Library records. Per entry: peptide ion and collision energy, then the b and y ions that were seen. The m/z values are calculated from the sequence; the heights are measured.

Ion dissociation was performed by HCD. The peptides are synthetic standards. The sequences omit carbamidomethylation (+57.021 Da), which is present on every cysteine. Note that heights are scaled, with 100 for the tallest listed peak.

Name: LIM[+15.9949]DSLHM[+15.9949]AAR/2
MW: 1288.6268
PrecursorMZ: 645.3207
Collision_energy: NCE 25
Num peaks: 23
175.119 12 y1
227.175 19 b2
246.156 4 y2
317.193 8 y3
374.211 17 b3
401.205 4 y7++
458.719 2 y8++
464.229 14 y4
489.238 8 b4
532.237 100 y9++
558.265 4 b10++
576.270 5 b5
588.779 31 y10++
601.287 25 y5
689.354 4 b6
714.372 10 y6
801.404 16 y7
826.413 8 b7
916.431 27 y8
973.448 3 b8
1044.485 1 b9
1063.466 30 y9
1115.522 5 b10

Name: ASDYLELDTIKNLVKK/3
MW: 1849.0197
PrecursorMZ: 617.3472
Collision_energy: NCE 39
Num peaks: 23
147.113 94 y1
159.076 86 b2
274.103 71 b3
275.208 100 y2
374.276 20 y3
437.167 6 b4
472.319 13 y8++
487.360 13 y4
529.832 19 y9++
550.251 4 b5
586.374 49 y10++
601.403 45 y5
650.895 49 y11++
707.437 51 y12++
729.498 53 y6
788.969 17 y13++
842.582 14 y7
846.483 13 y14++
889.999 6 y15++
1058.657 53 y9
1171.741 41 y10
1300.783 30 y11
1413.868 4 y12

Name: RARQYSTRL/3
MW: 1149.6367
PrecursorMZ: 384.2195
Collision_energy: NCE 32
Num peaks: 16
132.102 9 y1
192.627 37 b3++
228.146 18 b2
238.645 3 y4++
256.656 9 b4++
288.203 7 y2
320.177 2 y5++
338.188 5 b5++
381.704 16 b6++
389.251 30 y3
432.228 21 b7++
462.257 4 y7++
476.283 100 y4
497.775 37 y8++
639.346 37 y5
767.405 17 y6

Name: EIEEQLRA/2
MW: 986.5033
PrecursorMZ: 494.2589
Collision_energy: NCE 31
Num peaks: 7
243.134 7 b2
246.156 24 y2
359.240 23 y3
487.299 35 y4
616.341 44 y5
745.384 100 y6
858.468 4 y7

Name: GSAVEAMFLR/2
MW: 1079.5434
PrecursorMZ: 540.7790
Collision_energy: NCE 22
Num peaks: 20
145.061 4 b2
175.119 6 y1
216.098 18 b3
288.203 5 y2
315.166 26 b4
383.699 1 y6++
433.234 14 y7++
435.271 15 y3
444.209 10 b5
468.752 9 y8++
512.268 2 y9++
515.246 6 b6
566.312 22 y4
637.349 45 y5
646.286 4 b7
766.392 100 y6
793.355 2 b8
865.460 25 y7
906.439 2 b9
936.497 7 y8

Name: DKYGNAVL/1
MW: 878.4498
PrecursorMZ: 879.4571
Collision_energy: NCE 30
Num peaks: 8
244.129 34 b2
407.193 36 b3
464.214 20 b4
578.257 31 b5
636.335 14 y6
649.294 66 b6
748.362 100 b7
764.430 15 y7

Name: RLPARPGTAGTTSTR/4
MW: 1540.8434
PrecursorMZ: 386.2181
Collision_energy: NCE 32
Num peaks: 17
175.119 34 y1
182.103 2 y3++
232.627 2 y4++
270.192 14 b2
276.167 36 y2
297.695 19 b5++
363.199 100 y3
374.732 17 b7++
425.256 57 b8++
438.282 9 b4
460.775 33 b9++
464.246 40 y4
489.286 65 b10++
539.809 10 b11++
565.294 4 y5
594.383 2 b5
622.315 4 y6